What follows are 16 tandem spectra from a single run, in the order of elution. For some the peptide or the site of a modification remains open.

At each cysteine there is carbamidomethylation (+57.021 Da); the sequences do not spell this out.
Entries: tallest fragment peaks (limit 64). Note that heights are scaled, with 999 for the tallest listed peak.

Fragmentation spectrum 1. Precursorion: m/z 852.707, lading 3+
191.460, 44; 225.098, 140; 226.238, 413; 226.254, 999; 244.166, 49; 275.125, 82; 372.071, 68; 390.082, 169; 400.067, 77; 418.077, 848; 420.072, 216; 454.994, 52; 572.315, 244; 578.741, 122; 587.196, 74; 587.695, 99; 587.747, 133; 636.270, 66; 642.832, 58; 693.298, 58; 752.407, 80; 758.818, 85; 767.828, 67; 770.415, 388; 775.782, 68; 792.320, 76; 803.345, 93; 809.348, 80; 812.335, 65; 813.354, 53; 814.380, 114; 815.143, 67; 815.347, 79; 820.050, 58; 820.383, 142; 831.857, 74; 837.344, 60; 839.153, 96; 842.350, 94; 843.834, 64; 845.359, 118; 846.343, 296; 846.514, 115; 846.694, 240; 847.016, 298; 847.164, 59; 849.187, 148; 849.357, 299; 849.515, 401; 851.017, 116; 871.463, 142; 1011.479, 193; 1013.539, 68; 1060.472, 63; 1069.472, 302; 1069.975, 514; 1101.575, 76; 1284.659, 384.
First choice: no confident match

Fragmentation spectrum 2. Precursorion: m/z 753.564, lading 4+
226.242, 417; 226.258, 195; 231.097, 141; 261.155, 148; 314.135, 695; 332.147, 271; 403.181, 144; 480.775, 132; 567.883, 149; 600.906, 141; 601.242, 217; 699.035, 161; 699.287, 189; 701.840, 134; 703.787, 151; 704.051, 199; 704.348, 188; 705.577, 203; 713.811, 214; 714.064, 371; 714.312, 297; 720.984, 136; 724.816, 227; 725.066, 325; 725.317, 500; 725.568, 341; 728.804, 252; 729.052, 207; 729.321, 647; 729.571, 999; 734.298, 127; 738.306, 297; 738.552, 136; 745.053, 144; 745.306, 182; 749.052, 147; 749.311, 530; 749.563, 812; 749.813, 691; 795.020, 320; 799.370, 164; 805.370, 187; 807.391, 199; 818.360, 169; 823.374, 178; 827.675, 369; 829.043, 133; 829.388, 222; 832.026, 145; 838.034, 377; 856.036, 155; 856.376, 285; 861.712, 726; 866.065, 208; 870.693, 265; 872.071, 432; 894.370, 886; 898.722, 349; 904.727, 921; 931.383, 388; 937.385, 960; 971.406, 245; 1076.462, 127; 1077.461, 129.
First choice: no confident match

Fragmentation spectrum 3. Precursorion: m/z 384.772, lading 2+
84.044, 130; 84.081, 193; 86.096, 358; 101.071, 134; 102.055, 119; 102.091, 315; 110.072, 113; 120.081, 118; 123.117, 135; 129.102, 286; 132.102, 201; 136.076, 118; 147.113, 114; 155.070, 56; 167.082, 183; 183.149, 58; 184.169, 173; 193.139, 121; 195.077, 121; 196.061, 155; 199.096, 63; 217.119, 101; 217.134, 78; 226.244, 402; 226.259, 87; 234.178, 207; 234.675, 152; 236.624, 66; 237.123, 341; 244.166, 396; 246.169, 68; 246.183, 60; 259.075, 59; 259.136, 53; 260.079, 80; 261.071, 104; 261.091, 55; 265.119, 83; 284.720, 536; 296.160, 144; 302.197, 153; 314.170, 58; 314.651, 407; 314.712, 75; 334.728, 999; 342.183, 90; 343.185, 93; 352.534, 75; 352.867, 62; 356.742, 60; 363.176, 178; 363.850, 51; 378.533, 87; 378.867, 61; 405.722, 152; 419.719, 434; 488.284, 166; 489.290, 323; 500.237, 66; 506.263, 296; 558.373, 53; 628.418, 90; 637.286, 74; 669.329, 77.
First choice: no peptide assigned

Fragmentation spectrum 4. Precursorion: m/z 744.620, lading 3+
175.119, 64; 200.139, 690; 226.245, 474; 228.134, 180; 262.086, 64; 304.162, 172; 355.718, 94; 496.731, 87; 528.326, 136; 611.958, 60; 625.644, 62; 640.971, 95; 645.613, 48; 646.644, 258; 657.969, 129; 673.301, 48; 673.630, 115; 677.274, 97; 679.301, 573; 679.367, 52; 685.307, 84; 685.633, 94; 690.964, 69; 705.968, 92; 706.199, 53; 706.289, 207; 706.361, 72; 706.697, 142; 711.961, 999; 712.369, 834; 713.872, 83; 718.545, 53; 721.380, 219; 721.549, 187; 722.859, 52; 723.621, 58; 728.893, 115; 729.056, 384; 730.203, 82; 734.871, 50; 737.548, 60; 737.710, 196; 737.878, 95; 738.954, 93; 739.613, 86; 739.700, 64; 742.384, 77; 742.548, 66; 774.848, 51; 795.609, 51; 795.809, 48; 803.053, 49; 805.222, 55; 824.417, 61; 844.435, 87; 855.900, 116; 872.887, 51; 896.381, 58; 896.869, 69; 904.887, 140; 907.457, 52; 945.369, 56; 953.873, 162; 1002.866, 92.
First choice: unknown

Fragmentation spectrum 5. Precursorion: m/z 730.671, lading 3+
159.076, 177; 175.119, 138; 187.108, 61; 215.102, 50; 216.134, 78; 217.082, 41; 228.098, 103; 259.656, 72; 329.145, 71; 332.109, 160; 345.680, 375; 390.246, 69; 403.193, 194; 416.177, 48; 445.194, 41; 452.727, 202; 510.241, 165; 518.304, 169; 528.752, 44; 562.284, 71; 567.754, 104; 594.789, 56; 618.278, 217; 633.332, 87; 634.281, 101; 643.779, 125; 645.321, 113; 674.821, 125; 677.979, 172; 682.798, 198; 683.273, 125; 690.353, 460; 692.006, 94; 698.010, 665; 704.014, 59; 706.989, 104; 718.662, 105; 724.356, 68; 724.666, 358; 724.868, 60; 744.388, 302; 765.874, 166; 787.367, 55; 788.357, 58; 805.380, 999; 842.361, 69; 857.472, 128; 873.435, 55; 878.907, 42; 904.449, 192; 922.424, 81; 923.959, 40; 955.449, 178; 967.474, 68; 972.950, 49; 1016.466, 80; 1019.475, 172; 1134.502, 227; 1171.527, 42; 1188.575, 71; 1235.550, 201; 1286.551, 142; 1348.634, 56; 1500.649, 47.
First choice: none found

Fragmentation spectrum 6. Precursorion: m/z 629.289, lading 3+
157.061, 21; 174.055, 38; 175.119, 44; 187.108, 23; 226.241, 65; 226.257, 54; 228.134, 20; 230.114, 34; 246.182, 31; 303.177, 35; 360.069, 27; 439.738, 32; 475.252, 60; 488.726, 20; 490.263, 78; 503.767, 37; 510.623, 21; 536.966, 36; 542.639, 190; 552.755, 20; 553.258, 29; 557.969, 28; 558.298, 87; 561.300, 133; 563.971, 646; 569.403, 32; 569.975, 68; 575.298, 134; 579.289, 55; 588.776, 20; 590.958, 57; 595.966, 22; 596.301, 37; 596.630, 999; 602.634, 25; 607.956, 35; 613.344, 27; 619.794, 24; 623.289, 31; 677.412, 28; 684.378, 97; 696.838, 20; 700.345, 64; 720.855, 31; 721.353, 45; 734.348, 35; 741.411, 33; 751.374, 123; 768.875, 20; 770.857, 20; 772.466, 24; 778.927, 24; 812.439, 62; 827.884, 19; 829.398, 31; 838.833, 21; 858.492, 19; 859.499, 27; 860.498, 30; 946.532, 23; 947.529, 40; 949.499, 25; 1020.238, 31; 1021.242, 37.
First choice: not identified

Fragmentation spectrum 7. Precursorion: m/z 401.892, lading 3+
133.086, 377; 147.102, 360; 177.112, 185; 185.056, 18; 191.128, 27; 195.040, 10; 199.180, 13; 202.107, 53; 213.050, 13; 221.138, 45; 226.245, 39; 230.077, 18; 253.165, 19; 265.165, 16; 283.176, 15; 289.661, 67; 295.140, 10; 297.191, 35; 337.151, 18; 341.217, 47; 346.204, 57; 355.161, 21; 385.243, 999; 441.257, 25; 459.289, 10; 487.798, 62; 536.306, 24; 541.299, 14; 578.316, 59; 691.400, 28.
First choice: unassigned

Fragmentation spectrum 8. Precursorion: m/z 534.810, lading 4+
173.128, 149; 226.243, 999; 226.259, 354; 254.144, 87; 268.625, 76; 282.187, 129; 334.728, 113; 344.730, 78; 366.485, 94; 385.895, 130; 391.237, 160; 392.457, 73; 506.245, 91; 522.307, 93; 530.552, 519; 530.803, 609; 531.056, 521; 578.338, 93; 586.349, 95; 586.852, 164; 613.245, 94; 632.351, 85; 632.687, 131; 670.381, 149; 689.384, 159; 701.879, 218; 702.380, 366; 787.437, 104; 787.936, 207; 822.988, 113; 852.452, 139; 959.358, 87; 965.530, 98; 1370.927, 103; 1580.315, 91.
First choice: KILAHGITSLHLYTLNVDK - probable
Backbone bonds with an ion: 6 of 18
Stretches of unproven order: K1-I2, L3-H5, G6-I7, T8-H11, T14-K19
Matched peaks:
530.803,parent-NH3^4 isotope
531.056,parent-NH3^4 2nd isotope
530.552,parent-NH3^4
702.380,y12^2
391.237,b11^3
689.384,y6
852.452,y7
632.687,y17^3 isotope
282.187,b5^2
787.437,y14^2
965.530,y8
586.349,b11^2
632.351,y17^3

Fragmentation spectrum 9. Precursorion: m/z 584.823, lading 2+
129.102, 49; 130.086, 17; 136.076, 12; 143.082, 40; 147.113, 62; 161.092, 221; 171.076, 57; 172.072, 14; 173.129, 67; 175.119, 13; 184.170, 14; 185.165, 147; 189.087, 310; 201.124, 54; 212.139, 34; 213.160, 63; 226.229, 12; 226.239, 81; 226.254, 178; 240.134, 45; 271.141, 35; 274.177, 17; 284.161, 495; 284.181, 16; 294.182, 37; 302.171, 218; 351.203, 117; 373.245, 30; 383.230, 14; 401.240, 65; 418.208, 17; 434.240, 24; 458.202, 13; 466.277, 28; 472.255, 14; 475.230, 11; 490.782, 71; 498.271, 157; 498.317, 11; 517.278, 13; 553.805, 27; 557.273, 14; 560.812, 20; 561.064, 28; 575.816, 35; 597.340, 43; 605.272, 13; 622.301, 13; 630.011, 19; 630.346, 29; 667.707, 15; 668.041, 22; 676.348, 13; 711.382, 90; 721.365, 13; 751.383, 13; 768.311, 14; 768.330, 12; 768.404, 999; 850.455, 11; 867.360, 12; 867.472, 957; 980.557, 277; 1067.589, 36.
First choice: none found

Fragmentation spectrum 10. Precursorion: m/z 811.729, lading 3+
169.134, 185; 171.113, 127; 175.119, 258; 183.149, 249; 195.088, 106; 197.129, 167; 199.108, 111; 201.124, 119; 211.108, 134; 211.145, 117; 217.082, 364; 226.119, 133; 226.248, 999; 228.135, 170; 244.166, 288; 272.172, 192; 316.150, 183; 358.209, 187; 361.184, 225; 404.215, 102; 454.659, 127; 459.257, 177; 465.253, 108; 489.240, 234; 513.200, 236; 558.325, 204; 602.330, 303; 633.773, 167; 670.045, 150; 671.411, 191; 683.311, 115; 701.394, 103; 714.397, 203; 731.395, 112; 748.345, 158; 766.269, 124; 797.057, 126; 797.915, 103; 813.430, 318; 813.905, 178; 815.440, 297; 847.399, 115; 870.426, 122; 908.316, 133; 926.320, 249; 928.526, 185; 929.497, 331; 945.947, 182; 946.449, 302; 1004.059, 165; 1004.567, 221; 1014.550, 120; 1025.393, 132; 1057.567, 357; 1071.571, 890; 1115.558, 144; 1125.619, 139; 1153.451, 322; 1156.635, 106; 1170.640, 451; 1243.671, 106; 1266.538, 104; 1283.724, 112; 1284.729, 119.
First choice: unassigned

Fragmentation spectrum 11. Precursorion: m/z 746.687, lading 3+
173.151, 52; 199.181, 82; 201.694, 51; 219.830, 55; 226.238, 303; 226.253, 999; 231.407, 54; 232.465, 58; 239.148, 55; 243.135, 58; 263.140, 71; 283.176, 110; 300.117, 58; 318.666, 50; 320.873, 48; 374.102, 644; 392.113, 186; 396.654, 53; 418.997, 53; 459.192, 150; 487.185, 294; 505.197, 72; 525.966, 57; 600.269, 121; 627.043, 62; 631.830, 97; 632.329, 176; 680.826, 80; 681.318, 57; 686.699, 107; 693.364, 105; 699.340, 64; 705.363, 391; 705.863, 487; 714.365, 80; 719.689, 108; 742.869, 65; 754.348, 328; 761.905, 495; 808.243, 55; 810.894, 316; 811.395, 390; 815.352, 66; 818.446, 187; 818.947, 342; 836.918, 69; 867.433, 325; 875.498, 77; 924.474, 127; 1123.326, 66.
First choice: EDM[Oxidation]LLIFSSFDNRLS[Phospho]NIK - favoured; else EDM[Oxidation]LLIFS[Phospho]SFDNRLSNIK - outside chance; else EDM[Oxidation]LLIFSS[Phospho]FDNRLSNIK - outside chance
The site of the modification is ambiguous.
Matched peaks (top candidate):
374.102,b3-H2O
761.905,y13-H3PO4^2
705.863,y12-H3PO4^2 isotope
705.363,y12-H3PO4^2
811.395,y13^2 isotope
818.947,y14-H3PO4^2 isotope
754.348,y12^2
867.433,y14^2
810.894,y13^2
487.185,b4-H2O
818.446,y14-H3PO4^2
392.113,b3
924.474,y7
600.269,b5-H2O
631.830,y11-H3PO4^2
680.826,y11^2
505.197,b4

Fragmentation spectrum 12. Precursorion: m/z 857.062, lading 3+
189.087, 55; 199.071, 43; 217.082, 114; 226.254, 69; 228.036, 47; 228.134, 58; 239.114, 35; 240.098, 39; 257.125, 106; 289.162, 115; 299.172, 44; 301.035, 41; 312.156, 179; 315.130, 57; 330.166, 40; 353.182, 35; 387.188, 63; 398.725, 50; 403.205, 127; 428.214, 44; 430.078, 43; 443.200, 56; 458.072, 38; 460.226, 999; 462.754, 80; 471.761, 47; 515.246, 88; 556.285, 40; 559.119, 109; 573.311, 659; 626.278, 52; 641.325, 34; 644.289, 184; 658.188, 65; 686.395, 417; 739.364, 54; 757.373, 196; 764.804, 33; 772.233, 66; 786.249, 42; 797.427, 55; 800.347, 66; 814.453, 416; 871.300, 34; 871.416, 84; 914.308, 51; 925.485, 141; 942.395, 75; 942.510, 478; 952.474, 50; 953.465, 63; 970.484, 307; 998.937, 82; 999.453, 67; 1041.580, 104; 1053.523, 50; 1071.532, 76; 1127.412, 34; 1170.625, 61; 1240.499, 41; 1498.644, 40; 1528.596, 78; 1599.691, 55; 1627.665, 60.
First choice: unidentified

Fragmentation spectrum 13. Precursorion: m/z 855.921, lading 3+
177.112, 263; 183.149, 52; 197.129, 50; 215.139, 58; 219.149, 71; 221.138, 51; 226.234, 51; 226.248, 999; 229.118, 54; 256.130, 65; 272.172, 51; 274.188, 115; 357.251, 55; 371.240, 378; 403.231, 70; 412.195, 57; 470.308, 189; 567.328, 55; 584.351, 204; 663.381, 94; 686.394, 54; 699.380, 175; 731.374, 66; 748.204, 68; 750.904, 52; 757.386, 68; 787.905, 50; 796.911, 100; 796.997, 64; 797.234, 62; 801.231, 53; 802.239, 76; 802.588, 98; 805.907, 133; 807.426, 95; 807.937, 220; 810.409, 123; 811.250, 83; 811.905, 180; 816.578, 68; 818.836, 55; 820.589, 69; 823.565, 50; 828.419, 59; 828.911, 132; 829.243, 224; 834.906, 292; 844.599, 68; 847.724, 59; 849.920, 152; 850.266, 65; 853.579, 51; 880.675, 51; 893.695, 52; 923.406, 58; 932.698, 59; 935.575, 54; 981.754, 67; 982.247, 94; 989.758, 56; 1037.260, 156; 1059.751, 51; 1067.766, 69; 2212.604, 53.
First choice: no peptide assigned

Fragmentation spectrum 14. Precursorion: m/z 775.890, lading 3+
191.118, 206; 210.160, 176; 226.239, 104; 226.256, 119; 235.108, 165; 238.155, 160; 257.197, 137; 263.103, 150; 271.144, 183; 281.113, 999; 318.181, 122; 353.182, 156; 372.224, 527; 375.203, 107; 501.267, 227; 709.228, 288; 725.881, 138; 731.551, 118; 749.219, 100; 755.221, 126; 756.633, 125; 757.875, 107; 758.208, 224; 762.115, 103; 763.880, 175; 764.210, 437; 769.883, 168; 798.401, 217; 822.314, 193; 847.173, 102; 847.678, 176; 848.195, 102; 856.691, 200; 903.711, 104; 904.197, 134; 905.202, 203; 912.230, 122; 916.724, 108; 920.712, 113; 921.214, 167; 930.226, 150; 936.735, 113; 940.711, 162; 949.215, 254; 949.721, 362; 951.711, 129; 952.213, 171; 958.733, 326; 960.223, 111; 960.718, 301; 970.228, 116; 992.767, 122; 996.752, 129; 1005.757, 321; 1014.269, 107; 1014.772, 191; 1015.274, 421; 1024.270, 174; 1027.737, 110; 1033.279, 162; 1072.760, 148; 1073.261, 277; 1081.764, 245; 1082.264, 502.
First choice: no reliable match

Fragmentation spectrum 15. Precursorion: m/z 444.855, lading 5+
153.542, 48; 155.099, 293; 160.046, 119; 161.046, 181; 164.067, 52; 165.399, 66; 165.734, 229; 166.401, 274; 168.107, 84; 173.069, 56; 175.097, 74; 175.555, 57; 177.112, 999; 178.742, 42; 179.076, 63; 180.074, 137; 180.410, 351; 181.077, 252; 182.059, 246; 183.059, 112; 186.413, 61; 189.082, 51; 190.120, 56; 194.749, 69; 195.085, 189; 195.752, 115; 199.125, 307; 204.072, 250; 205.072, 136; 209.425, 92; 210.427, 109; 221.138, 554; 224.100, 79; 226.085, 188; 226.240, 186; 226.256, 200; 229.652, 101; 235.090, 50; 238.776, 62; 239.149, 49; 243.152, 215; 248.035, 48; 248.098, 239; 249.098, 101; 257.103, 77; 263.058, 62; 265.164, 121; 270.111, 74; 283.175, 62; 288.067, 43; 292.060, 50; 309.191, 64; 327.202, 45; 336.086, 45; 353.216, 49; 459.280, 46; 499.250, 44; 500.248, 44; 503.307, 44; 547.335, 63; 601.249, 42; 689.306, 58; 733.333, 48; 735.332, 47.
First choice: no confident match

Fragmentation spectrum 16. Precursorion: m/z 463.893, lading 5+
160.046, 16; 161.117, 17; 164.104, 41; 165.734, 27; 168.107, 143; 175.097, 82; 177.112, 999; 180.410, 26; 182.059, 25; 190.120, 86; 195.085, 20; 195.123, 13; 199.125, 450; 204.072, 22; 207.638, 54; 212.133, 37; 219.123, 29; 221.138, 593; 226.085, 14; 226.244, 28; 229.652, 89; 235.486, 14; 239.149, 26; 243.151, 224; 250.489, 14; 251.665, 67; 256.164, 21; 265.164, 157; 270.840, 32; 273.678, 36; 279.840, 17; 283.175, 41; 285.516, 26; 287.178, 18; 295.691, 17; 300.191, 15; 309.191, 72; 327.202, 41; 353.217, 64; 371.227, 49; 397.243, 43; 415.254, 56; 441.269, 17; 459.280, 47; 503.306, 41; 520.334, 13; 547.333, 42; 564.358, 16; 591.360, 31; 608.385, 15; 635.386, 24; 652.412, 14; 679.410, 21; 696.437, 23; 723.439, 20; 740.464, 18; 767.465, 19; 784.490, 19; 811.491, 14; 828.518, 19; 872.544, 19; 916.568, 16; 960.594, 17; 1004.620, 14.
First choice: unidentified

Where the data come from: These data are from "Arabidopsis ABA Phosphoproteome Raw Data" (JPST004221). The origin of the sample is Arabidopsis thaliana. Phosphopeptides enriched by HAMMOC (hydroxy acid-modified metal oxide chromatography); label-free quantification by data-dependent acquisition on a Q Exactive. Sample conditions: strain: Col-0; genotype: wild type; material: shoot; treatment: abscisic acid (ABA); dose: 50 µM; time: 90 min; extract: phosphopeptide enrichment (HAMMOC). Digestion: trypsin. MS instrument: Q Exactive | fragmentation: HCD.